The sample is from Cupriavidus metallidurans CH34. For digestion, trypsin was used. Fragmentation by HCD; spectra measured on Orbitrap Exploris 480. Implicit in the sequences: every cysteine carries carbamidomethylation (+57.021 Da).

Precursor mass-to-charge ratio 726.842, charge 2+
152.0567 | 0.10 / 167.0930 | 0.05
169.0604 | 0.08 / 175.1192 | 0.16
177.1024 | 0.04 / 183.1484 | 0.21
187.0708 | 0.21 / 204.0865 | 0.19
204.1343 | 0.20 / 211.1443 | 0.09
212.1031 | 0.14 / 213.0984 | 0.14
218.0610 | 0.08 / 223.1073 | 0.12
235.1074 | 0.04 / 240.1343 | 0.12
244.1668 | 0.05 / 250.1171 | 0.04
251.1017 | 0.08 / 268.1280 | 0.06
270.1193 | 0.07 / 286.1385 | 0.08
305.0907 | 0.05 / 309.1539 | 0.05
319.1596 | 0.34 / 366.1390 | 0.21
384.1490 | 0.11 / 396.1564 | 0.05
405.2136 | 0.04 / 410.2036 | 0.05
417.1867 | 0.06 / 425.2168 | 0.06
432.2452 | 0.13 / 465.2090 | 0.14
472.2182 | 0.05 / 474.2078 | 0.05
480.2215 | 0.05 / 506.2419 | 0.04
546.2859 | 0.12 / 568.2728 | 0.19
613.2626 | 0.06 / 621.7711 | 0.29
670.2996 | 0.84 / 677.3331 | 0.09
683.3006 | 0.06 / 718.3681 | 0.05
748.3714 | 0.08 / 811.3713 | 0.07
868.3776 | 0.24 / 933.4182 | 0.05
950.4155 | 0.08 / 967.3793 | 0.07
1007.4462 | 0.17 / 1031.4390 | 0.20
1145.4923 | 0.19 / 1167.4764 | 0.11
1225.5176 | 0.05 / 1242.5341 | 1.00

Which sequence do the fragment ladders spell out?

The precursor at m/z 726.842 with charge 2+ has a neutral mass of 1451.669 Da.

In the y series, reading runs from the C-terminus and begins at water plus a proton (19.018):
y1 175.1192: +156.1014 = R
y3 405.2136: +230.0944 = a gap, perhaps E + T, or M + V
y4 568.2728: +163.0592 = Y
y5 683.3006: +115.0278 = D
y6 811.3713: +128.0707 = Q
y7 868.3776: +57.0063 = G
y8 1031.4390: +163.0614 = Y
y9 1145.4923: +114.0533 = N
y10 1242.5341: +97.0418 = P
Gap between the last y ion and the whole peptide (MH+): 210.14 = a gap, perhaps L/I + P

These steps get as far as (210.14 Da)PNYGQDY(230.0944 Da)R, leaving the gaps open.

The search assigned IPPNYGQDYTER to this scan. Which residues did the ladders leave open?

IP accounts for the 210.14 gap (calc. 210.137).
TE accounts for the 230.0944 gap (calc. 230.090).
The peptide's calculated mass is 1451.668 Da.

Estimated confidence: 0.99
Ion assignments: 175.1192 = y1; 405.2136 = y3; 568.2728 = y4; 683.3006 = y5; 811.3713 = y6; 868.3776 = y7; 1031.4390 = y8; 1145.4923 = y9; 1242.5341 = y10; 621.7711 = y10++; 670.2996 = y11++; 211.1443 = b2; 1225.5176 = y10-NH3; 613.2626 = y10-NH3++; 183.1484 = a2; 212.1031 = int(PN); 309.1539 = int(PPN); 472.2182 = int(PPNY)